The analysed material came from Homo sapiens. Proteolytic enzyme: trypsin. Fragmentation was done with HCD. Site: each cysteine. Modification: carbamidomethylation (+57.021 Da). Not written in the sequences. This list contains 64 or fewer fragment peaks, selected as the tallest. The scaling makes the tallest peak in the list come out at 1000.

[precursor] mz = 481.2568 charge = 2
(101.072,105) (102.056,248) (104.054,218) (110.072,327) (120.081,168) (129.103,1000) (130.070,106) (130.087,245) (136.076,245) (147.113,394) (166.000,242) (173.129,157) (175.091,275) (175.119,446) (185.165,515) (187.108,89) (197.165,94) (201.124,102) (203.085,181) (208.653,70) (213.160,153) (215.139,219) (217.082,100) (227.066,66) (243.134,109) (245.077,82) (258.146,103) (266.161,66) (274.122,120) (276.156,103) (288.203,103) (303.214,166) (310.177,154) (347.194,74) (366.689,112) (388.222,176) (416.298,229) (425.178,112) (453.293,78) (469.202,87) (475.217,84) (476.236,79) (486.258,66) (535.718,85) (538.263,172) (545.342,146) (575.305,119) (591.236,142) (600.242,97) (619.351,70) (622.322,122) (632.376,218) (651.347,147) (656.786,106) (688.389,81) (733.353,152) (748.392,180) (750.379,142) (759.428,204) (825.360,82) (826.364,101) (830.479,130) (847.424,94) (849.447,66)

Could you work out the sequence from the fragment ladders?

The precursor is at m/z 481.2568, its charge is 2+, and its neutral mass is 960.499 Da.

y ladder (C-terminus first), start = water + proton (19.018):
y1 147.113: +128.095 = K
y2 276.156: +129.043 = E
y3 347.194: +71.038 = A
y4 476.236: +129.042 = E
y5 575.305: +99.069 = V
y6 688.389: +113.084 = L/I
y7 759.428: +71.039 = A
From the final y ion to the full peptide (MH+): 202.08 = a gap that could be A + M, or D + S, or T + T

With a proton (1.007) as the starting point, the b ladder from the N-terminus reads:
b2 203.085: +202.078 = a gap that could be A + M, or D + S, or T + T
b3 274.122: +71.037 = A

That gives <202.078>ALVEAEK; these steps do not settle the rest. Mass does not tell L from I, so L stands for either.

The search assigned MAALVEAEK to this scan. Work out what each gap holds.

202.078 = MA (calculated 202.078)
The whole peptide comes to 960.495 Da, against 960.499 measured.

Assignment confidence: very strong
Peak labels:
mz,ion
129.103,y1-H2O
147.113,y1
175.091,a2
102.056,imm. E
130.087,y1-NH3
104.054,imm. M
759.428,y7
203.085,b2
274.122,b3
575.305,y5
276.156,y2
258.146,y2-H2O
688.389,y6
476.236,y4
347.194,y3
Likely interfering peptide: IVQFSPSGK, 2+, precursor 481.77. Ions: b2 213.160, y4 388.222, y6 622.322, y7 750.379, y8 849.447